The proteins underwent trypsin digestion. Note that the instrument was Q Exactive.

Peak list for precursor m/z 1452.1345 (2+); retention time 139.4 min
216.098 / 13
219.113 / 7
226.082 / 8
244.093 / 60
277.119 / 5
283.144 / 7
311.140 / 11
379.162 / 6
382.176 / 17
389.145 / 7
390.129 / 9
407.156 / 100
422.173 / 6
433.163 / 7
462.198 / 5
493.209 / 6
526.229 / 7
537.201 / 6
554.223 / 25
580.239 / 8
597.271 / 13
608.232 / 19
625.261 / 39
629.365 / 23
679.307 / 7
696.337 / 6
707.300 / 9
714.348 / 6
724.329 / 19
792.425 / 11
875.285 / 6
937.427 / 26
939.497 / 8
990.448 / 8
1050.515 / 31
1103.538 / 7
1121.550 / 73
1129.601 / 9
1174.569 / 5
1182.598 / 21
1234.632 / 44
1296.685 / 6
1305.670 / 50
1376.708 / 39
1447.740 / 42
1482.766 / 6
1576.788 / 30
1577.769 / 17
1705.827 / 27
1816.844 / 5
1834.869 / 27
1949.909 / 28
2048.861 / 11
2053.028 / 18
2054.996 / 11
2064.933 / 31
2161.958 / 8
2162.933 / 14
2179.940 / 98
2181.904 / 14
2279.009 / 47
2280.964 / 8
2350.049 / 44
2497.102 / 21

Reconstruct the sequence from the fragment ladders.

At charge 2+, a precursor m/z of 1452.1345 gives a neutral mass of 2902.254 Da.

y series (read from the C-terminus; start 19.018, water plus a proton):
y? 937.427: +918.409 = an unread stretch
y? 1050.515: +113.088 = L/I
y? 1121.550: +71.035 = A
y? 1234.632: +113.082 = L/I
y? 1305.670: +71.038 = A
y? 1376.708: +71.038 = A
y? 1447.740: +71.032 = A
y? 1576.788: +129.048 = E
y? 1705.827: +129.039 = E
y? 1834.869: +129.042 = E
y? 1949.909: +115.040 = D
y? 2064.933: +115.024 = D
y? 2179.940: +115.007 = D
y? 2279.009: +99.069 = V
y? 2350.049: +71.040 = A
y? 2497.102: +147.053 = F
Beyond the last y ion, up to the whole peptide (MH+): 406.16 = an unread stretch

For the b series, read from the N-terminus and start from a proton (1.007):
b2 244.093: +243.086 = a gap that could be D + Q, or E + N, or G + W
b3 407.156: +163.063 = Y
b4 554.223: +147.067 = F
b5 625.261: +71.038 = A
b6 724.329: +99.068 = V

Result: {243.086}YFAVDDDEEEAAALAL{918.409}, incomplete where a mass is shown. Any L could be I.

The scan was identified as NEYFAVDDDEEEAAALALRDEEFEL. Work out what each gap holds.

NE accounts for the 243.086 gap (calc. 243.086).
RDEEFEL accounts for the 918.409 gap (calc. 918.408).
Total: 2902.267 Da calculated, 2902.254 Da from the precursor.

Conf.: very high, 99%
Fragment assignments: y7 = 937.427; y8 +L = 1050.515; y9 +A = 1121.550; y10 +L = 1234.632; y11 +A = 1305.670; y12 +A = 1376.708; y13 +A = 1447.740; y14 +E = 1576.788; y15 +E = 1705.827; y16 +E = 1834.869; y17 +D = 1949.909; y18 +D = 2064.933; y19 +D = 2179.940; y20 +V = 2279.009; y21 +A = 2350.049; y22 +F = 2497.102; b2 +NE = 244.093; b3 +Y = 407.156; b4 +F = 554.223; b5 +A = 625.261; b6 +V = 724.329; y9-H2O = 1103.538; y16-H2O = 1816.844; y19-H2O = 2161.958; y19-NH3 = 2162.933; b2-H2O = 226.082; b3-H2O = 389.145; b3-NH3 = 390.129; b4-NH3 = 537.201; b5-NH3 = 608.232; b6-NH3 = 707.300; a2 = 216.098; a3 = 379.162; a4 = 526.229; a5 = 597.271; a6 = 696.337; int. FA = 219.113; int. EF = 277.119; int. YF-CO = 283.144; int. YF = 311.140; int. YFA = 382.176